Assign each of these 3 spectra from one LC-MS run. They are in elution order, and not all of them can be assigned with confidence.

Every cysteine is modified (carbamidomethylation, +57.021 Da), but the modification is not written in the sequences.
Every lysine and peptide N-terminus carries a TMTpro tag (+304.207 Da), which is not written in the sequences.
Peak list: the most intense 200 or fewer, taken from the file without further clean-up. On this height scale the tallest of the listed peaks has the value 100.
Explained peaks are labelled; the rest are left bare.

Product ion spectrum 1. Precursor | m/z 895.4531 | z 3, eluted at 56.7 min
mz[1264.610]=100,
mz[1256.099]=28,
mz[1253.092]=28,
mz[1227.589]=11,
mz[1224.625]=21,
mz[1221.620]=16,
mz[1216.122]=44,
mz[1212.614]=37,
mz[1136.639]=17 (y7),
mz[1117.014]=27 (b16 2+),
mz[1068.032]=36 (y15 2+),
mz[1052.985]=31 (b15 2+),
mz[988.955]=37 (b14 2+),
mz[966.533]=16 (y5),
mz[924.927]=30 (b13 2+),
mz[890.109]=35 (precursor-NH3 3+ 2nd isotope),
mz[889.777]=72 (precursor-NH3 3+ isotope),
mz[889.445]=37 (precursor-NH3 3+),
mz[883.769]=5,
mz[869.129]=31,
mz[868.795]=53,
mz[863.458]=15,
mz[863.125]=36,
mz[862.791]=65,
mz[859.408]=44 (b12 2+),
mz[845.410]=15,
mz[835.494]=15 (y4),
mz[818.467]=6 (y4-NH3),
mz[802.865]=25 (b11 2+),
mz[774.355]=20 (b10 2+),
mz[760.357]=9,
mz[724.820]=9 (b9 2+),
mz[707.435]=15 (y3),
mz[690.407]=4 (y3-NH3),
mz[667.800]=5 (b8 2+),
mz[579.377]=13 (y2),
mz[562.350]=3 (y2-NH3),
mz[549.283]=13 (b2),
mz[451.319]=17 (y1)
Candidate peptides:
1) EDSARVY[+79.9663]ENVGLMQQQK at M+1 99%
Molecular formula: C99[13C]14H186N27[15N]4O39PS; Bonds covered: 10 of 16; Taxon: Homo sapiens; Observed mass: 2683.337 Da (M+1 peak)

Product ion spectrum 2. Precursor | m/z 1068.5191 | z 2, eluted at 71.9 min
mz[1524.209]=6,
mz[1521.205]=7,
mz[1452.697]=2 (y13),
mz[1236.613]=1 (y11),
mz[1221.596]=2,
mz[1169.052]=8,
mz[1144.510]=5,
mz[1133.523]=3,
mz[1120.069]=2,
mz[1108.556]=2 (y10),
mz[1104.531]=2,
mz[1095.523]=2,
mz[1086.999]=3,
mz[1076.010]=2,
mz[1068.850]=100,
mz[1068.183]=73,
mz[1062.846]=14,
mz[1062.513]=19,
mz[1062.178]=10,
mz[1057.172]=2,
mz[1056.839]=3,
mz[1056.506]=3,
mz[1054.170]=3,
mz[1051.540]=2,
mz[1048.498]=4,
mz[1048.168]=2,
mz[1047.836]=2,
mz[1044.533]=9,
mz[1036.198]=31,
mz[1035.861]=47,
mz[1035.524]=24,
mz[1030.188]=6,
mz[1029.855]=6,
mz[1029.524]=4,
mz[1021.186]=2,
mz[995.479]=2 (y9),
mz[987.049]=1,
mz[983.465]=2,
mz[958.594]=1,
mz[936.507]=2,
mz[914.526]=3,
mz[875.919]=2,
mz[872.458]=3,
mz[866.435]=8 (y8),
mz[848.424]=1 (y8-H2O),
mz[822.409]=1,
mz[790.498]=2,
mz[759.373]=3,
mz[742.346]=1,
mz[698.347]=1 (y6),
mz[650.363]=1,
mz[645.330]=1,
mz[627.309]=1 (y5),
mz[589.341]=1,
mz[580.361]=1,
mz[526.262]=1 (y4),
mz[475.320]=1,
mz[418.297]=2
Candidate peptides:
1) S[+79.9663]LVSEQLEPAATSTYR 75%
2) SLVS[+79.9663]EQLEPAATSTYR 10%
Taxon: Homo sapiens; Observed mass: 2135.024 Da

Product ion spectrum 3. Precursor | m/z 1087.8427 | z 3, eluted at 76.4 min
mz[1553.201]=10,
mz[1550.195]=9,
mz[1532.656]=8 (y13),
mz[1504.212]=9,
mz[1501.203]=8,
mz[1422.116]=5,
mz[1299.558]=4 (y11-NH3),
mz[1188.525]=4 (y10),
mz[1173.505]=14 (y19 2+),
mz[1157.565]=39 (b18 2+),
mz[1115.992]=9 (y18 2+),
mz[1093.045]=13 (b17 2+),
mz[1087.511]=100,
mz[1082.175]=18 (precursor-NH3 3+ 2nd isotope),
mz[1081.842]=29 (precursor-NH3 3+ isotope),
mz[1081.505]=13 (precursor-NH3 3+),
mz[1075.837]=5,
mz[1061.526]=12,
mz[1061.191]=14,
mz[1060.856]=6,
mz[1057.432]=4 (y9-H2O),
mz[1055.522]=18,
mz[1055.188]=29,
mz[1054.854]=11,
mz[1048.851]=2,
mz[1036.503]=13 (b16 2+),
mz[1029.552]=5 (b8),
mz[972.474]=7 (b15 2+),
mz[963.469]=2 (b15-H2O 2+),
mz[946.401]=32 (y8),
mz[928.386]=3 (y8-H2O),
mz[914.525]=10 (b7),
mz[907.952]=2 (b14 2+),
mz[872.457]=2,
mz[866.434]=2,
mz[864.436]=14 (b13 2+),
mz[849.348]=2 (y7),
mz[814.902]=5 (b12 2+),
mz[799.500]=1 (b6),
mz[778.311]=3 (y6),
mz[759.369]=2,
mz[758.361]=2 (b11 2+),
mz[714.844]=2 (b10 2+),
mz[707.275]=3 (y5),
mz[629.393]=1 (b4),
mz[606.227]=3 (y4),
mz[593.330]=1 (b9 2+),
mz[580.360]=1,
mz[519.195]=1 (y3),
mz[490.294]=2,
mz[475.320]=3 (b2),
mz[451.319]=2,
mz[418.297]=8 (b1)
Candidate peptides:
1) LGPGGLDDRY[+79.9663]SLVSEQLEPAATSTY[+79.9663]R at M+2 90%
Molecular formula: C129[13C]7H218N34[15N]2O52P2; Bonds covered: 21 of 25; Taxon: Homo sapiens; Observed mass: 3260.506 Da (M+2 peak)

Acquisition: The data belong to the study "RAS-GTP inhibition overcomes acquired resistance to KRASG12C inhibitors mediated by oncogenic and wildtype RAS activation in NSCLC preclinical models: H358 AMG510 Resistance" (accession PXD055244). The sample originates from Homo sapiens. Urea lysis, reduction/alkylation, trypsin digestion, TMTpro labelling; pTyr immunoprecipitation or high-pH reversed-phase fractionation with IMAC phosphopeptide enrichment; nanoLC-MS/MS on a Q Exactive HF-X, top-20 DDA. The sample: strain: NCI-H358; material: cells; mixed: parental and AMG510-resistant cells, untreated or AMG510-treated, 3 replicates each. The proteins underwent trypsin digestion.